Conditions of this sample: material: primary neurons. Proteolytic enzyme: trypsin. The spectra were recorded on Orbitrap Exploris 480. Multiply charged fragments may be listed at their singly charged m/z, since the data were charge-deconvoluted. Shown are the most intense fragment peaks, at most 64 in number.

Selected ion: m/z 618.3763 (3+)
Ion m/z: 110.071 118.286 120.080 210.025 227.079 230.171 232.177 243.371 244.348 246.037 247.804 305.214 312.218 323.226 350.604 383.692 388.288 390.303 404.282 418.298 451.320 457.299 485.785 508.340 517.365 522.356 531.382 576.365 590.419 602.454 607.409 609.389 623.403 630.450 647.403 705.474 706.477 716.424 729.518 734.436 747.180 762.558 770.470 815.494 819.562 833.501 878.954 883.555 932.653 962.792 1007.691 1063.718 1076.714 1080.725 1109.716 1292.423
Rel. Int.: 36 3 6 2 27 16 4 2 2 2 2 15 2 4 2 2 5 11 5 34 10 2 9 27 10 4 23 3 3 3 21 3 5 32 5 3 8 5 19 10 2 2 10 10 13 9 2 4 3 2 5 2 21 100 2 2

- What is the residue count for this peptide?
  Peptide length = 12 residues.

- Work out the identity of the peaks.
  451.320 y1, 522.356 y2, 623.403 y3, 770.470 y4, 883.555 y5, 576.365 b3, 647.403 b4, 734.436 b5, 833.501 b6, 485.785 b7^2, 716.424 b5-H2O, 815.494 b6-H2O, 110.071 H immonium, 120.080 F immonium, 305.214 whole tag

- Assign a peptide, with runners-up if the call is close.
  * [TMTpro]-ASLASVHLFTAK[TMTpro] | 0.99